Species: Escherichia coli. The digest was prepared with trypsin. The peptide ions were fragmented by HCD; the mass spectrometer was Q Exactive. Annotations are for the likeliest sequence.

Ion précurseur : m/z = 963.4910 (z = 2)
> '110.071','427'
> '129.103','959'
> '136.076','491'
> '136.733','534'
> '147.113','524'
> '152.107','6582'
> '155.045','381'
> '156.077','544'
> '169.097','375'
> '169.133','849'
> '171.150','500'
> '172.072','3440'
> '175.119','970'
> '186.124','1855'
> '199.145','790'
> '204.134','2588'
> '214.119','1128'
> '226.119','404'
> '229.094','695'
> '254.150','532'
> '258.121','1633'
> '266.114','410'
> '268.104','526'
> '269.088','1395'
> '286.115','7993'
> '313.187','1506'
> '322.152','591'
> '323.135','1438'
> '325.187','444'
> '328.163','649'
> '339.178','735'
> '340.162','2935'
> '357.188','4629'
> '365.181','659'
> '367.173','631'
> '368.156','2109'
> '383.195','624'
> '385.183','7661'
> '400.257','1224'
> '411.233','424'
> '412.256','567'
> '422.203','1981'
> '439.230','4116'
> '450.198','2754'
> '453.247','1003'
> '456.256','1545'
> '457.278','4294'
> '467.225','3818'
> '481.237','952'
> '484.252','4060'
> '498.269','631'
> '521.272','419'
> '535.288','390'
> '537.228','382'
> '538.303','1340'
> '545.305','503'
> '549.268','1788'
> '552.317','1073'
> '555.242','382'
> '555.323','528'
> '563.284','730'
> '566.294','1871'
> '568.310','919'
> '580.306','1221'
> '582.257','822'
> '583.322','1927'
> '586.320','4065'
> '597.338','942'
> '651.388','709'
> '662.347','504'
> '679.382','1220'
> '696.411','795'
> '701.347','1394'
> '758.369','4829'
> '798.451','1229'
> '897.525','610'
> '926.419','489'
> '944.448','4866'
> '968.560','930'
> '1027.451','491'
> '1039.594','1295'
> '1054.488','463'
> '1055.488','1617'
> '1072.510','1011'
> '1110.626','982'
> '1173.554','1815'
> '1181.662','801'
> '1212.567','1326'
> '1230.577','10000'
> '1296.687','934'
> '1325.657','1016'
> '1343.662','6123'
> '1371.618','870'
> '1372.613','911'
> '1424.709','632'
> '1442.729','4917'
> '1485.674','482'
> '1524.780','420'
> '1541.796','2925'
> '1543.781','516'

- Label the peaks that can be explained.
  147.113 -> y1; 204.134 -> y2; 400.257 -> y3; 457.278 -> y4; 586.320 -> y5; 701.347 -> y6; 758.369 -> y7; 944.448 -> y8; 1072.510 -> y9; 1173.554 -> y10; 1230.577 -> y11; 1343.662 -> y12; 1442.729 -> y13; 1541.796 -> y14; 172.072 -> b2; 286.115 -> b3; 385.183 -> b4; 484.252 -> b5; 583.322 -> b6; 696.411 -> b7; 129.103 -> y1-18; 186.124 -> y2-18; 568.310 -> y5-18; 1054.488 -> y9-18; 1055.488 -> y9-17; 1212.567 -> y11-18; 1325.657 -> y12-18; 1424.709 -> y13-18; 1524.780 -> y14-17; 155.045 -> b2-17; 268.104 -> b3-18; 269.088 -> b3-17; 367.173 -> b4-18; 368.156 -> b4-17; 467.225 -> b5-17; 566.294 -> b6-17; 679.382 -> b7-17; 258.121 -> a3; 357.188 -> a4; 456.256 -> a5; 555.323 -> a6; 171.150 -> internal VV-28; 199.145 -> internal VV; 214.119 -> internal NV; 229.094 -> internal NN; 254.150 -> internal GK(cr); 313.187 -> internal NVV; 328.163 -> internal NNV; 365.181 -> internal EGK(cr)-18; 383.195 -> internal EGK(cr); 412.256 -> internal NVVV

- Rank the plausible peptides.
  GNNVVVLGTQWGDEGK(cr)GK
Certainty: 99%
Lower-ranked matches: none

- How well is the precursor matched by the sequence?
  Theoretical m/z = 963.4894, thus error = +1.6 ppm.

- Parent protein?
  Adenylosuccinate synthetase (purA, P0A7D6), residues 2 to 19.